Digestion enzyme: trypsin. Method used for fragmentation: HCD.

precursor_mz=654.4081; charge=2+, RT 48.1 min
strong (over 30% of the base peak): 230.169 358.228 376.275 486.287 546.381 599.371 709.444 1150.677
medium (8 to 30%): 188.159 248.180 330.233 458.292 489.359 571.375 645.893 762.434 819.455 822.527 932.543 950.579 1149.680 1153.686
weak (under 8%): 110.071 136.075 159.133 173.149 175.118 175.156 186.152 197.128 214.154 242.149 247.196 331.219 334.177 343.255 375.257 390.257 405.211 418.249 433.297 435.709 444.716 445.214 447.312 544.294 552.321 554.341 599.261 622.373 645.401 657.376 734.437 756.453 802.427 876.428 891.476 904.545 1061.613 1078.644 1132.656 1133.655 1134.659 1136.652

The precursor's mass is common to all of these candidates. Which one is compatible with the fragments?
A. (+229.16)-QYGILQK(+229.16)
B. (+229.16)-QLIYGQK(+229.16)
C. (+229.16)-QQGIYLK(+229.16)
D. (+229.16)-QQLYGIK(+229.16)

(+229.16)-QQLYGIK(+229.16), candidate D. Matched b and y fragment ions: 4 for A, 4 for B, 8 for C and 12 for D.

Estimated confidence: 99%
Fragment ions:
ion	m/z
whole tag	230.169
b2	486.287
y1	376.275
b1	358.228
y3	546.381
b3	599.371
y4	709.444
b5	819.455
a1	330.233
b4	762.434
y6	950.579
b6	932.543
y5	822.527
a3	571.375
precursor-NH3^2+	645.893
a2	458.292
y2	489.359
a4	734.437
a6	904.545
int(QL-CO)	214.154
Imm-Y	136.075
int(QLY)	405.211
int(LYG)	334.177
int(QL)	242.149
b5-NH3	802.427
precursor-H2O^2+	645.401